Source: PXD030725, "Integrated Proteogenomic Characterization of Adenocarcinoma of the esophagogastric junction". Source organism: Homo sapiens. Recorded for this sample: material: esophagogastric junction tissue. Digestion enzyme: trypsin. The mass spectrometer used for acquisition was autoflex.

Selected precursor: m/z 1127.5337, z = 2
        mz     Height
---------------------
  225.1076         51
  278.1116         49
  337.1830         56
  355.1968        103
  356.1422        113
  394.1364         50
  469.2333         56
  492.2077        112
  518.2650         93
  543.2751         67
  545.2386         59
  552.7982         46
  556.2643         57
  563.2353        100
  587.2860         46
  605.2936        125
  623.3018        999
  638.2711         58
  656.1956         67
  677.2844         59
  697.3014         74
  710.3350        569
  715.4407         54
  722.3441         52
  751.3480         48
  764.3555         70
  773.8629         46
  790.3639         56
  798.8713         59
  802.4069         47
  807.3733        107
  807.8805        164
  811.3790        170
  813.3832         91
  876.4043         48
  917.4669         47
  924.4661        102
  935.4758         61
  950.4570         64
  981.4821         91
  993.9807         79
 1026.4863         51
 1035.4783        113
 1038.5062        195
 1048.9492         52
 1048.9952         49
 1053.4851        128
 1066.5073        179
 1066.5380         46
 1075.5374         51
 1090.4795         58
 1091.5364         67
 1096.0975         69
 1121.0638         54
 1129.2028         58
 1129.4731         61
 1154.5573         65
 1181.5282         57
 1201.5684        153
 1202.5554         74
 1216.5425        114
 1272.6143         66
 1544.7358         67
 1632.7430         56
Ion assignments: 356.1422 = y3 +SYS; 469.2333 = y4 +L; 623.3018 = y6 +PG; 710.3350 = y7 +S; 811.3790 = y8 +T; 924.4661 = y9 +L; 981.4821 = y10 +G; 1038.5062 = y11 +G; 1201.5684 = y12 +Y; 1272.6143 = y13 +A; 638.2711 = b7; 1053.4851 = b12; 1216.5425 = b13 +Y; 1544.7358 = b17; 605.2936 = y6-H2O; 492.2077 = b5-H2O; 563.2353 = b6-H2O; 677.2844 = b8-H2O; 790.3639 = b9-H2O; 1035.4783 = b12-H2O; 278.1116 = YGG internal; 355.1968 = SPGL internal
Best hit: TTSGYAGGLSSAYGGLTSPGLSYS (high)
Mods: none
Chemical formula: C98H148N24O37
Bond coverage: 11 of 23
Taxon: Homo sapiens
Termini: one end was not made by the enzyme